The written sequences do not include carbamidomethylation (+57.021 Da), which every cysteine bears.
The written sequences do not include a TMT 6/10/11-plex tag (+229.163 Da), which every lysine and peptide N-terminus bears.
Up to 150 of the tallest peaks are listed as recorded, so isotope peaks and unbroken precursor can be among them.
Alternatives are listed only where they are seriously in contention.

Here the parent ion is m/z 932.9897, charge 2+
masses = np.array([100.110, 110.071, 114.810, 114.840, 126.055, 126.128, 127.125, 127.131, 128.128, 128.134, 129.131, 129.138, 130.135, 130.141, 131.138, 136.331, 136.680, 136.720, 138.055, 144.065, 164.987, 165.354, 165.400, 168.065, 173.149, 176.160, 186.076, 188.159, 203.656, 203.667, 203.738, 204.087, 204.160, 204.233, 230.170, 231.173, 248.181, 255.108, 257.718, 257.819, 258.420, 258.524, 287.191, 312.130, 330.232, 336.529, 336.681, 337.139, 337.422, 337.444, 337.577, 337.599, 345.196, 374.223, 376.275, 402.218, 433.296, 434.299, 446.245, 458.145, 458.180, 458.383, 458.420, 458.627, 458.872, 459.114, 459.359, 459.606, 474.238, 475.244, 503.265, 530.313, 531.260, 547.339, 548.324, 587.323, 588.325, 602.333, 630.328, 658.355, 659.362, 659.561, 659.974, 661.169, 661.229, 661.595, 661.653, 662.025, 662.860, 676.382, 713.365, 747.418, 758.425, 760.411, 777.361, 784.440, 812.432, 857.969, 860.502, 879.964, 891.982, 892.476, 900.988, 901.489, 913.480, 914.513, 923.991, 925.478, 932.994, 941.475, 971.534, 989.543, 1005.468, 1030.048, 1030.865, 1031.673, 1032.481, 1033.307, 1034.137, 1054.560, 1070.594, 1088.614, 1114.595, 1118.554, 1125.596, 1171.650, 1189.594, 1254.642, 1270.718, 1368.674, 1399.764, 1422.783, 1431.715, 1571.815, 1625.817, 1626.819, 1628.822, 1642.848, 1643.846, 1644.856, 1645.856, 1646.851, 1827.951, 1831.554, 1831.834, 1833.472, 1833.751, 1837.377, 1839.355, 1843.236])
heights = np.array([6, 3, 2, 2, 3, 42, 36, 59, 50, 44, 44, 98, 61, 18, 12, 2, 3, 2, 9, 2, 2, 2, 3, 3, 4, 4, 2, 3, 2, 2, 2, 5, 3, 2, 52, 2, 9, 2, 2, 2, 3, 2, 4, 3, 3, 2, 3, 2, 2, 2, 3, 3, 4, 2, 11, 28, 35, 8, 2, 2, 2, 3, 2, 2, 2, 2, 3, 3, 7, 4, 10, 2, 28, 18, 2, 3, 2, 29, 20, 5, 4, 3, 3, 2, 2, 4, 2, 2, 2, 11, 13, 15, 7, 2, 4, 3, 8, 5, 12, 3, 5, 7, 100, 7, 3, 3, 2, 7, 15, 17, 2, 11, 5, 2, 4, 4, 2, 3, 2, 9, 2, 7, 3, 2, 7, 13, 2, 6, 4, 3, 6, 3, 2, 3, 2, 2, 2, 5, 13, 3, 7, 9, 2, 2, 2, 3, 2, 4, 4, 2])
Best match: GDEVM[Oxidation]VELAENGK [confident, 99%]
Chemical formula: C73[13C]8H135N17[15N]2O28S
Theoretical neutral mass: 1863.9654 Da
Bonds covered: 12 of 12
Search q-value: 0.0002
From protein: Myosin-10 (Myh10, Q61879)
Neutral mass: 1863.965 Da
Peak annotations:
y1	376.275
y2	433.296
y3	547.339
y4	676.382
y5	747.418
y6	860.502
y7	989.543
y8	1088.614
b1	287.191
b2	402.218
b3	531.260
b4	630.328
b5	777.361
b7	1005.468
b8	1118.554
b9	1189.594
y3-NH3	530.313
y7-H2O	971.534
y8-H2O	1070.594
y9-CH4SO	1171.650
y10-CH4SO	1270.718
y11-CH4SO	1399.764
b5-CH4SO	713.365
b6-CH4SO	812.432
b7-CH4SO	941.475
b8-CH4SO	1054.560
b9-CH4SO	1125.596
b10-CH4SO	1254.642
b11-CH4SO	1368.674
a2	374.223
a3	503.265
a4	602.333
p-CH4SO++	900.988
p-H2O++	923.991
p++	932.994
tag ion	230.170
reporter	126.128
reporter	127.125
reporter	127.131
reporter	128.128
reporter	128.134
reporter	129.131
reporter	129.138
reporter	130.135
reporter	130.141
reporter	131.138
tag ion 13C	231.173
y2 13C	434.299
p-CH4SO++ 13C	901.489

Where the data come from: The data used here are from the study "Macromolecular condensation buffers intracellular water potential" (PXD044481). The material is from Mus musculus. Experimental condition: material: primary lung fibroblasts; tmt channels: control, hypoosmotic, hyperosmotic, low temperature, high temperature (duplicates) mixed in one run. Cleaved with trypsin. MS2 spectra: HCD, acquired on Q Exactive.